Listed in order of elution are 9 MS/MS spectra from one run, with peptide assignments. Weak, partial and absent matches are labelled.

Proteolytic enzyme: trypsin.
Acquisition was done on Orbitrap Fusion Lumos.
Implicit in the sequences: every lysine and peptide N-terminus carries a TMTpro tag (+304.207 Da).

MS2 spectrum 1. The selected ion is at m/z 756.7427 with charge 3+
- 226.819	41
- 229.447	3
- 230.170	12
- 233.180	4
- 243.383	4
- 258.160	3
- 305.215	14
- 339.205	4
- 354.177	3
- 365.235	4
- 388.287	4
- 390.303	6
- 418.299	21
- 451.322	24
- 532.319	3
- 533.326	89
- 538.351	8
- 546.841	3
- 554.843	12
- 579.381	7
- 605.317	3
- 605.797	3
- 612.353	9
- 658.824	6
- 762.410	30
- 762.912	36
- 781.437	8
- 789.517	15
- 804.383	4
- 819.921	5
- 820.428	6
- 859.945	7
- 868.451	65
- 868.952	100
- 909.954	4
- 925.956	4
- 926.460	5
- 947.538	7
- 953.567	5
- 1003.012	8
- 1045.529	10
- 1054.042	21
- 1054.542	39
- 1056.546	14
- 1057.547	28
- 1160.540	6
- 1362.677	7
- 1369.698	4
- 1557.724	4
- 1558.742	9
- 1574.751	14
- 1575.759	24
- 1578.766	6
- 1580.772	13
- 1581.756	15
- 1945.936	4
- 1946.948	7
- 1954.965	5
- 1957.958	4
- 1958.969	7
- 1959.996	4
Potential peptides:
#1 IDPN[Deamidated]GENDRYPLQK: moderate, 80%
#2 IDPNGEN[Deamidated]DRYPLQK: very weak, 20%
These differ only in where the modification sits.
Fragment annotation under the best match:
- 226.819	41 "none"
- 229.447	3 "none"
- 230.170	12 "none"
- 233.180	4 "none"
- 243.383	4 "none"
- 258.160	3 "none"
- 305.215	14 "tag ion"
- 339.205	4 "int PLQ"
- 354.177	3 "none"
- 365.235	4 "none"
- 388.287	4 "none"
- 390.303	6 "a(1)"
- 418.299	21 "b(1)"
- 451.322	24 "y(1)"
- 532.319	3 "none"
- 533.326	89 "b(2)"
- 538.351	8 "none"
- 546.841	3 "none"
- 554.843	12 "y(6) 2+"
- 579.381	7 "y(2)"
- 605.317	3 "none"
- 605.797	3 "none"
- 612.353	9 "y(7) 2+"
- 658.824	6 "b(9) 2+"
- 762.410	30 "y(10) 2+"
- 762.912	36 "y(10) 2+ 13C"
- 781.437	8 "none"
- 789.517	15 "y(4)"
- 804.383	4 "none"
- 819.921	5 "y(11) 2+"
- 820.428	6 "y(11) 2+ 13C"
- 859.945	7 "y(12)-NH3 2+"
- 868.451	65 "y(12) 2+"
- 868.952	100 "y(12) 2+ 13C"
- 909.954	4 "none"
- 925.956	4 "y(13) 2+"
- 926.460	5 "y(13) 2+ 13C"
- 947.538	7 "none"
- 953.567	5 "none"
- 1003.012	8 "none"
- 1045.529	10 "none"
- 1054.042	21 "none"
- 1054.542	39 "none"
- 1056.546	14 "none"
- 1057.547	28 "none"
- 1160.540	6 "b(8)"
- 1362.677	7 "none"
- 1369.698	4 "none"
- 1557.724	4 "none"
- 1558.742	9 "b(11)-H2O"
- 1574.751	14 "none"
- 1575.759	24 "none"
- 1578.766	6 "none"
- 1580.772	13 "none"
- 1581.756	15 "none"
- 1945.936	4 "none"
- 1946.948	7 "none"
- 1954.965	5 "none"
- 1957.958	4 "none"
- 1958.969	7 "none"
- 1959.996	4 "none"

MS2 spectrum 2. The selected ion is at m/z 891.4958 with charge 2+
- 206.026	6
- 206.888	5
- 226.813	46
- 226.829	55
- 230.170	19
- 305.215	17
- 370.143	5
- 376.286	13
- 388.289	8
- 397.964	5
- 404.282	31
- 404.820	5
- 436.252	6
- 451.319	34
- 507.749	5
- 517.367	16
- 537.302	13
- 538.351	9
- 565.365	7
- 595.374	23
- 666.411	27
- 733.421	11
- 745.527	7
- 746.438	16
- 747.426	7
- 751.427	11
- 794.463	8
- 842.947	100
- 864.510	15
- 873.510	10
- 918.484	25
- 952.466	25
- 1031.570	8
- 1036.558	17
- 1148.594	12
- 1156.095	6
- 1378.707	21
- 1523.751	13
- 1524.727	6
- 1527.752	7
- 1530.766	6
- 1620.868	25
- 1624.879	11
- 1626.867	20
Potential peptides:
#1 VLNN[Deamidated]GDLGENK: strong, 95%
Fragment annotation:
- 206.026	6 "none"
- 206.888	5 "none"
- 226.813	46 "none"
- 226.829	55 "none"
- 230.170	19 "none"
- 305.215	17 "tag ion"
- 370.143	5 "none"
- 376.286	13 "a(1)"
- 388.289	8 "none"
- 397.964	5 "none"
- 404.282	31 "b(1)"
- 404.820	5 "none"
- 436.252	6 "none"
- 451.319	34 "y(1)"
- 507.749	5 "none"
- 517.367	16 "b(2)"
- 537.302	13 "none"
- 538.351	9 "none"
- 565.365	7 "y(2)"
- 595.374	23 "none"
- 666.411	27 "none"
- 733.421	11 "y(4)-H2O"
- 745.527	7 "none"
- 746.438	16 "b(4)"
- 747.426	7 "none"
- 751.427	11 "y(4)"
- 794.463	8 "none"
- 842.947	100 "none"
- 864.510	15 "y(5)"
- 873.510	10 "none"
- 918.484	25 "b(6)"
- 952.466	25 "none"
- 1031.570	8 "b(7)"
- 1036.558	17 "y(7)"
- 1148.594	12 "none"
- 1156.095	6 "none"
- 1378.707	21 "y(10)"
- 1523.751	13 "none"
- 1524.727	6 "none"
- 1527.752	7 "none"
- 1530.766	6 "none"
- 1620.868	25 "none"
- 1624.879	11 "none"
- 1626.867	20 "none"

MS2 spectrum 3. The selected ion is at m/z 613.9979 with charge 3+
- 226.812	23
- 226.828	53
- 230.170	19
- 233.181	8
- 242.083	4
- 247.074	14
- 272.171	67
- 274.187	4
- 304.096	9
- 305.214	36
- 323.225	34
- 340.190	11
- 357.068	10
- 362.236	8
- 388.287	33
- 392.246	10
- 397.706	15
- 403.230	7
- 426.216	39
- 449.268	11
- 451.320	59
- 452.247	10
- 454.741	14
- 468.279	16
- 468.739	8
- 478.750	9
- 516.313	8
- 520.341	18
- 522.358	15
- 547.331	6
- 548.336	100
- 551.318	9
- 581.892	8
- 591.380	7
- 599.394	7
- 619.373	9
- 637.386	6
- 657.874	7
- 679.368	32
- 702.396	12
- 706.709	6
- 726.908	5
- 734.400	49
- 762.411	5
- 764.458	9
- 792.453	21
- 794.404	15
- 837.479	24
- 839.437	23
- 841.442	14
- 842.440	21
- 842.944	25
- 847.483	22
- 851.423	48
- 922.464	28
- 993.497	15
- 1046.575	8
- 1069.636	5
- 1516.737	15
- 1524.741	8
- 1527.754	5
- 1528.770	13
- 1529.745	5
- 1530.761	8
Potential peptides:
#1 SGVMDGAALD[Dehydrated]DAK: moderate, 75%
#2 SGVMDGAALDD[Dehydrated]AK: very weak, 15%
These differ only in where the modification sits.
Fragment annotation under the best match:
- 226.812	23 "none"
- 226.828	53 "none"
- 230.170	19 "none"
- 233.181	8 "none"
- 242.083	4 "none"
- 247.074	14 "none"
- 272.171	67 "none"
- 274.187	4 "none"
- 304.096	9 "int MDG"
- 305.214	36 "tag ion"
- 323.225	34 "none"
- 340.190	11 "none"
- 357.068	10 "none"
- 362.236	8 "none"
- 388.287	33 "none"
- 392.246	10 "b(1)"
- 397.706	15 "none"
- 403.230	7 "none"
- 426.216	39 "none"
- 449.268	11 "b(2)"
- 451.320	59 "y(1)"
- 452.247	10 "none"
- 454.741	14 "none"
- 468.279	16 "none"
- 468.739	8 "none"
- 478.750	9 "none"
- 516.313	8 "none"
- 520.341	18 "a(3)"
- 522.358	15 "y(2)"
- 547.331	6 "none"
- 548.336	100 "b(3)"
- 551.318	9 "none"
- 581.892	8 "none"
- 591.380	7 "none"
- 599.394	7 "none"
- 619.373	9 "y(3)-H2O"
- 637.386	6 "y(3)"
- 657.874	7 "none"
- 679.368	32 "none"
- 702.396	12 "none"
- 706.709	6 "none"
- 726.908	5 "none"
- 734.400	49 "y(4)"
- 762.411	5 "none"
- 764.458	9 "none"
- 792.453	21 "none"
- 794.404	15 "b(5)"
- 837.479	24 "none"
- 839.437	23 "none"
- 841.442	14 "none"
- 842.440	21 "none"
- 842.944	25 "none"
- 847.483	22 "y(5)"
- 851.423	48 "b(6)"
- 922.464	28 "b(7)"
- 993.497	15 "b(8)"
- 1046.575	8 "y(8)"
- 1069.636	5 "none"
- 1516.737	15 "none"
- 1524.741	8 "none"
- 1527.754	5 "none"
- 1528.770	13 "none"
- 1529.745	5 "none"
- 1530.761	8 "none"

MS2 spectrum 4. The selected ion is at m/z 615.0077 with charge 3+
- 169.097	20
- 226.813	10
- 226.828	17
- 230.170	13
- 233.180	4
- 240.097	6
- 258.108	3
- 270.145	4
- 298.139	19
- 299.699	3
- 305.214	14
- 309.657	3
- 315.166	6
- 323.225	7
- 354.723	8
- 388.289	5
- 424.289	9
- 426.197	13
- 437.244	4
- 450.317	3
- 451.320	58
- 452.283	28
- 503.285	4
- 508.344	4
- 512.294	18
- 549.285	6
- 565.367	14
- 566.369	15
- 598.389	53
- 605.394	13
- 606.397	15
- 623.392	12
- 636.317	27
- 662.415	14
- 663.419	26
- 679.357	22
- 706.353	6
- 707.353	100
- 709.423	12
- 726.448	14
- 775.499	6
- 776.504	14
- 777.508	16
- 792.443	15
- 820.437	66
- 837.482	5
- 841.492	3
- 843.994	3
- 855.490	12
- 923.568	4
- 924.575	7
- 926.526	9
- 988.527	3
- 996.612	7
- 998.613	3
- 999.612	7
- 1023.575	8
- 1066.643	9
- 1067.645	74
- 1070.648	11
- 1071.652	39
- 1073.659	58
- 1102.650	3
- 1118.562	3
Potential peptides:
#1 S[Formyl]ESAIPAEQFK: moderate, 80%
#2 SES[Formyl]AIPAEQFK: very weak, 10%
These differ only in where the modification sits.
Fragment annotation under the best match:
- 169.097	20 "none"
- 226.813	10 "none"
- 226.828	17 "none"
- 230.170	13 "none"
- 233.180	4 "none"
- 240.097	6 "none"
- 258.108	3 "none"
- 270.145	4 "none"
- 298.139	19 "int PAE"
- 299.699	3 "y(2) 2+"
- 305.214	14 "tag ion"
- 309.657	3 "none"
- 315.166	6 "none"
- 323.225	7 "none"
- 354.723	8 "none"
- 388.289	5 "none"
- 424.289	9 "none"
- 426.197	13 "int PAEQ"
- 437.244	4 "none"
- 450.317	3 "none"
- 451.320	58 "y(1)"
- 452.283	28 "none"
- 503.285	4 "y(6)-H2O 2+"
- 508.344	4 "none"
- 512.294	18 "y(6) 2+"
- 549.285	6 "b(2)"
- 565.367	14 "none"
- 566.369	15 "none"
- 598.389	53 "y(2)"
- 605.394	13 "none"
- 606.397	15 "none"
- 623.392	12 "none"
- 636.317	27 "b(3)"
- 662.415	14 "none"
- 663.419	26 "none"
- 679.357	22 "a(4)"
- 706.353	6 "none"
- 707.353	100 "b(4)"
- 709.423	12 "y(3)-NH3"
- 726.448	14 "y(3)"
- 775.499	6 "none"
- 776.504	14 "none"
- 777.508	16 "none"
- 792.443	15 "a(5)"
- 820.437	66 "b(5)"
- 837.482	5 "y(4)-H2O"
- 841.492	3 "none"
- 843.994	3 "none"
- 855.490	12 "y(4)"
- 923.568	4 "none"
- 924.575	7 "none"
- 926.526	9 "y(5)"
- 988.527	3 "b(7)"
- 996.612	7 "none"
- 998.613	3 "none"
- 999.612	7 "none"
- 1023.575	8 "y(6)"
- 1066.643	9 "none"
- 1067.645	74 "none"
- 1070.648	11 "none"
- 1071.652	39 "none"
- 1073.659	58 "none"
- 1102.650	3 "none"
- 1118.562	3 "none"

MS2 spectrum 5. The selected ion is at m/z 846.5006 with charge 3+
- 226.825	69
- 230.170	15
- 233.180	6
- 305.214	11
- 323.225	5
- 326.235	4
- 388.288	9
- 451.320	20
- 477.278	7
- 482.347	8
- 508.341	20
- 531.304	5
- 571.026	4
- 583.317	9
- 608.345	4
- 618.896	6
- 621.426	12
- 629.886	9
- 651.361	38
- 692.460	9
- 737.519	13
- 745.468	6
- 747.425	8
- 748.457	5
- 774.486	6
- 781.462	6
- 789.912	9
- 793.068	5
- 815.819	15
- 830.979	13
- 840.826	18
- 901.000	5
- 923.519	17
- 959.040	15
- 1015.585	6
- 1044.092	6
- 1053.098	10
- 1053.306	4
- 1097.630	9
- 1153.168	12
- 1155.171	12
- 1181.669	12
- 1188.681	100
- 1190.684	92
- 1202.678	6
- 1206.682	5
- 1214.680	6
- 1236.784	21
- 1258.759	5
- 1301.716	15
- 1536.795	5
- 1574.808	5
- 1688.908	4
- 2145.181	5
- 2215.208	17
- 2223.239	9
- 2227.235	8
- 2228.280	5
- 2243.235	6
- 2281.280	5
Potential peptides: no peptide assigned

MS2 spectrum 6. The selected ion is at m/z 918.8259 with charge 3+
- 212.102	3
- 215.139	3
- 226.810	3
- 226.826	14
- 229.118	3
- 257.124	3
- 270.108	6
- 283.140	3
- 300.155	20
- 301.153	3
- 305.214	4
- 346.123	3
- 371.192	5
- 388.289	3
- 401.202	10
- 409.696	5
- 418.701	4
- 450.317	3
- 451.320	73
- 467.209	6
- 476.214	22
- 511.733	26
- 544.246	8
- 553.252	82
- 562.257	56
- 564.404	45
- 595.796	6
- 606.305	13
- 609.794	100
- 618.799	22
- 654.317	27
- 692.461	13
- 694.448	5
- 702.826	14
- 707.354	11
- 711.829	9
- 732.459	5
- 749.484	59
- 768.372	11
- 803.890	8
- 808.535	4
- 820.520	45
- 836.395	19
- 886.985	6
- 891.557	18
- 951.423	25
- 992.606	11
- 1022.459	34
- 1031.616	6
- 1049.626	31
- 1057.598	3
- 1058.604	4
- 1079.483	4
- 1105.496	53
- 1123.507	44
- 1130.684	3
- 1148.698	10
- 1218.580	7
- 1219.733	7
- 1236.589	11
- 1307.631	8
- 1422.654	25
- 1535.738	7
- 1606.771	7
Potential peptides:
#1 S[Formyl]GETEDATIADLAVGTAAGQIK: strong, 85%
#2 anything else: very weak, 15%
Fragment annotation:
- 212.102	3 "none"
- 215.139	3 "int TI"
- 226.810	3 "none"
- 226.826	14 "none"
- 229.118	3 "int DL"
- 257.124	3 "int AGQ"
- 270.108	6 "none"
- 283.140	3 "none"
- 300.155	20 "int IAD"
- 301.153	3 "int GTAA"
- 305.214	4 "tag ion"
- 346.123	3 "int TED"
- 371.192	5 "int ADLA"
- 388.289	3 "none"
- 401.202	10 "int DATI"
- 409.696	5 "none"
- 418.701	4 "none"
- 450.317	3 "none"
- 451.320	73 "y(1)"
- 467.209	6 "none"
- 476.214	22 "none"
- 511.733	26 "none"
- 544.246	8 "none"
- 553.252	82 "none"
- 562.257	56 "none"
- 564.404	45 "y(2)"
- 595.796	6 "none"
- 606.305	13 "b(3)"
- 609.794	100 "none"
- 618.799	22 "none"
- 654.317	27 "none"
- 692.461	13 "y(3)"
- 694.448	5 "none"
- 702.826	14 "none"
- 707.354	11 "b(4)"
- 711.829	9 "none"
- 732.459	5 "y(4)-NH3"
- 749.484	59 "y(4)"
- 768.372	11 "none"
- 803.890	8 "none"
- 808.535	4 "none"
- 820.520	45 "y(5)"
- 836.395	19 "b(5)"
- 886.985	6 "none"
- 891.557	18 "y(6)"
- 951.423	25 "b(6)"
- 992.606	11 "y(7)"
- 1022.459	34 "b(7)"
- 1031.616	6 "y(8)-H2O"
- 1049.626	31 "y(8)"
- 1057.598	3 "none"
- 1058.604	4 "none"
- 1079.483	4 "none"
- 1105.496	53 "b(8)-H2O"
- 1123.507	44 "b(8)"
- 1130.684	3 "y(9)-H2O"
- 1148.698	10 "y(9)"
- 1218.580	7 "b(9)-H2O"
- 1219.733	7 "y(10)"
- 1236.589	11 "b(9)"
- 1307.631	8 "b(10)"
- 1422.654	25 "b(11)"
- 1535.738	7 "b(12)"
- 1606.771	7 "b(13)"

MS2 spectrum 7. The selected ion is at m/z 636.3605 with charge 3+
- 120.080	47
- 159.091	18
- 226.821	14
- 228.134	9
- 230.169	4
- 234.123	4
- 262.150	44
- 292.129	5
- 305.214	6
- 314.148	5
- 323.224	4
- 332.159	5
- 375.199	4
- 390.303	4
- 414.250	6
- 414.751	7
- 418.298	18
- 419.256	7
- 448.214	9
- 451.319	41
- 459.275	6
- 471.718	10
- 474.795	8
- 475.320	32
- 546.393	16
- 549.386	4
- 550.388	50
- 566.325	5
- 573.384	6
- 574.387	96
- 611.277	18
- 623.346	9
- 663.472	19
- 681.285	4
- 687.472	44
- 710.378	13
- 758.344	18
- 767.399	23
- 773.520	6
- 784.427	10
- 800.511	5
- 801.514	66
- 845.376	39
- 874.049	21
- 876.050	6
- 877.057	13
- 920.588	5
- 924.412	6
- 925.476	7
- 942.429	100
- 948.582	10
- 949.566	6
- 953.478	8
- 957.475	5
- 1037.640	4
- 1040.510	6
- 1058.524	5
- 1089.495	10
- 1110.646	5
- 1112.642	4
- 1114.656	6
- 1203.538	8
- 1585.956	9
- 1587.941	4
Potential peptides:
#1 NFGSGW[Trp->Kynurenin]TWLVK: strong, 85%
#2 anything else: very weak, 15%
Fragment annotation:
- 120.080	47 "imm(F)"
- 159.091	18 "imm(W)"
- 226.821	14 "none"
- 228.134	9 "none"
- 230.169	4 "none"
- 234.123	4 "none"
- 262.150	44 "none"
- 292.129	5 "int FGS"
- 305.214	6 "tag ion"
- 314.148	5 "none"
- 323.224	4 "none"
- 332.159	5 "none"
- 375.199	4 "none"
- 390.303	4 "none"
- 414.250	6 "none"
- 414.751	7 "none"
- 418.298	18 "none"
- 419.256	7 "b(1)"
- 448.214	9 "none"
- 451.319	41 "y(1)"
- 459.275	6 "none"
- 471.718	10 "none"
- 474.795	8 "none"
- 475.320	32 "none"
- 546.393	16 "none"
- 549.386	4 "none"
- 550.388	50 "y(2)"
- 566.325	5 "b(2)"
- 573.384	6 "none"
- 574.387	96 "none"
- 611.277	18 "none"
- 623.346	9 "b(3)"
- 663.472	19 "y(3)"
- 681.285	4 "none"
- 687.472	44 "none"
- 710.378	13 "b(4)"
- 758.344	18 "none"
- 767.399	23 "b(5)"
- 773.520	6 "none"
- 784.427	10 "none"
- 800.511	5 "none"
- 801.514	66 "none"
- 845.376	39 "none"
- 874.049	21 "none"
- 876.050	6 "none"
- 877.057	13 "none"
- 920.588	5 "none"
- 924.412	6 "none"
- 925.476	7 "none"
- 942.429	100 "none"
- 948.582	10 "none"
- 949.566	6 "none"
- 953.478	8 "none"
- 957.475	5 "b(6)"
- 1037.640	4 "none"
- 1040.510	6 "b(7)-H2O"
- 1058.524	5 "b(7)"
- 1089.495	10 "none"
- 1110.646	5 "none"
- 1112.642	4 "none"
- 1114.656	6 "none"
- 1203.538	8 "none"
- 1585.956	9 "none"
- 1587.941	4 "none"

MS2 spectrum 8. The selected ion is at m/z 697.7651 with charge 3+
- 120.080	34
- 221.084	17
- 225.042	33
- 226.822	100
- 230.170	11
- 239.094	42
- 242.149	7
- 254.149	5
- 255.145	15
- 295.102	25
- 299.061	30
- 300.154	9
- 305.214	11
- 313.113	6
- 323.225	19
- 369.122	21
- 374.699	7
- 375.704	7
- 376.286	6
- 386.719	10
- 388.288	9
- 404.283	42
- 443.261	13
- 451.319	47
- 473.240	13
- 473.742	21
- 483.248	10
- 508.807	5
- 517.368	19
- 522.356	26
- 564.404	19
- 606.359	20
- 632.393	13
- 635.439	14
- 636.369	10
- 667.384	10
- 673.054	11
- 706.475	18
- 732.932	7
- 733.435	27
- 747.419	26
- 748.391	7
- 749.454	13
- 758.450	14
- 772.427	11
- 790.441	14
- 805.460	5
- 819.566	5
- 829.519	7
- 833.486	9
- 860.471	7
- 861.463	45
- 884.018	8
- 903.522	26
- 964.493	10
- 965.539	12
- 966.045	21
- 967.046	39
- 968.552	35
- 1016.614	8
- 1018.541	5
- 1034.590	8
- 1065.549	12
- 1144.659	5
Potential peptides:
#1 VW[Oxidation]PSILQQIAIAK: moderate, 75%
#2 anything else: very weak, 25%
Fragment annotation:
- 120.080	34 "none"
- 221.084	17 "none"
- 225.042	33 "none"
- 226.822	100 "none"
- 230.170	11 "none"
- 239.094	42 "none"
- 242.149	7 "none"
- 254.149	5 "none"
- 255.145	15 "none"
- 295.102	25 "none"
- 299.061	30 "none"
- 300.154	9 "none"
- 305.214	11 "tag ion"
- 313.113	6 "none"
- 323.225	19 "none"
- 369.122	21 "none"
- 374.699	7 "none"
- 375.704	7 "none"
- 376.286	6 "a(1)"
- 386.719	10 "none"
- 388.288	9 "none"
- 404.283	42 "b(1)"
- 443.261	13 "none"
- 451.319	47 "y(1)"
- 473.240	13 "none"
- 473.742	21 "none"
- 483.248	10 "none"
- 508.807	5 "none"
- 517.368	19 "none"
- 522.356	26 "y(2)"
- 564.404	19 "none"
- 606.359	20 "b(2)"
- 632.393	13 "none"
- 635.439	14 "y(3)"
- 636.369	10 "none"
- 667.384	10 "none"
- 673.054	11 "none"
- 706.475	18 "y(4)"
- 732.932	7 "none"
- 733.435	27 "none"
- 747.419	26 "none"
- 748.391	7 "none"
- 749.454	13 "none"
- 758.450	14 "none"
- 772.427	11 "b(4)-H2O"
- 790.441	14 "b(4)"
- 805.460	5 "none"
- 819.566	5 "y(5)"
- 829.519	7 "none"
- 833.486	9 "none"
- 860.471	7 "none"
- 861.463	45 "none"
- 884.018	8 "none"
- 903.522	26 "b(5)"
- 964.493	10 "none"
- 965.539	12 "none"
- 966.045	21 "none"
- 967.046	39 "none"
- 968.552	35 "none"
- 1016.614	8 "b(6)"
- 1018.541	5 "none"
- 1034.590	8 "none"
- 1065.549	12 "none"
- 1144.659	5 "b(7)"

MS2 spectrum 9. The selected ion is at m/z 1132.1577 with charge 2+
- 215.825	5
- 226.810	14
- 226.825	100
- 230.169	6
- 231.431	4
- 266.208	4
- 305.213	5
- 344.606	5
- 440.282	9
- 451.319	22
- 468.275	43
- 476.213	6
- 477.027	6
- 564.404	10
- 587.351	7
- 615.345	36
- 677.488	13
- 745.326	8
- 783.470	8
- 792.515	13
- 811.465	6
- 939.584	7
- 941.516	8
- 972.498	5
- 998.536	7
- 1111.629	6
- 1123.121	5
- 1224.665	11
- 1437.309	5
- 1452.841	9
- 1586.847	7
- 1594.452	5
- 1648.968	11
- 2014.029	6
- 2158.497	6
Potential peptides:
#1 YFPVEGLNVFDLLK via the M+1 peak: very strong, 99%
Fragment annotation:
- 215.825	5 "none"
- 226.810	14 "none"
- 226.825	100 "none"
- 230.169	6 "none"
- 231.431	4 "none"
- 266.208	4 "none"
- 305.213	5 "tag ion"
- 344.606	5 "none"
- 440.282	9 "a(1)"
- 451.319	22 "y(1)"
- 468.275	43 "b(1)"
- 476.213	6 "int NVFD"
- 477.027	6 "none"
- 564.404	10 "y(2)"
- 587.351	7 "a(2)"
- 615.345	36 "b(2)"
- 677.488	13 "y(3)"
- 745.326	8 "none"
- 783.470	8 "a(4)"
- 792.515	13 "y(4)"
- 811.465	6 "b(4)"
- 939.584	7 "y(5)"
- 941.516	8 "none"
- 972.498	5 "none"
- 998.536	7 "none"
- 1111.629	6 "none"
- 1123.121	5 "none"
- 1224.665	11 "b(8)"
- 1437.309	5 "none"
- 1452.841	9 "none"
- 1586.847	7 "none"
- 1594.452	5 "none"
- 1648.968	11 "none"
- 2014.029	6 "none"
- 2158.497	6 "none"